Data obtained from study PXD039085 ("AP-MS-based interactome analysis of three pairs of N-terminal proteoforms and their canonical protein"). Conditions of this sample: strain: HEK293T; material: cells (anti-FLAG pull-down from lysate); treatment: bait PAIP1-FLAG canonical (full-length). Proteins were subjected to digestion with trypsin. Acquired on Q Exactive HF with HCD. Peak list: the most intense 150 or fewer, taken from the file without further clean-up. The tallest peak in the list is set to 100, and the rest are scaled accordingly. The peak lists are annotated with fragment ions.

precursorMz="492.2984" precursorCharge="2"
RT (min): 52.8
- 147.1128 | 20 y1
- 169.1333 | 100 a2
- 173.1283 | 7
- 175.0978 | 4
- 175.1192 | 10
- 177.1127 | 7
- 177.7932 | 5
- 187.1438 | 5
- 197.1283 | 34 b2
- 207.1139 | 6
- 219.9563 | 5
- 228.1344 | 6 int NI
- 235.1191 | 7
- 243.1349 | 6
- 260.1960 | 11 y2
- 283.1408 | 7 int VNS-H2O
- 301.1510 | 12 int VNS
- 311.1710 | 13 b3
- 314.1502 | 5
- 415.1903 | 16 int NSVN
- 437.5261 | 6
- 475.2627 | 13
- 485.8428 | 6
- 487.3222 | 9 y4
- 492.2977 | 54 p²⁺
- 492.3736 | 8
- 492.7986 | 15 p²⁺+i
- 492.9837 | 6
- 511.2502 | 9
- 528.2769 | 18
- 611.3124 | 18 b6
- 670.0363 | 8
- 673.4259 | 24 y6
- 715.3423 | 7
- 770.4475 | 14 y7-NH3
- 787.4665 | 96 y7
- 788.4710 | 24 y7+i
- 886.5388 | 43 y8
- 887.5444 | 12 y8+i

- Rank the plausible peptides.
  PVNSVNILK
Confidence in the match: confident, 99%

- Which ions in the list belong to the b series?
  b2, b3 and b6.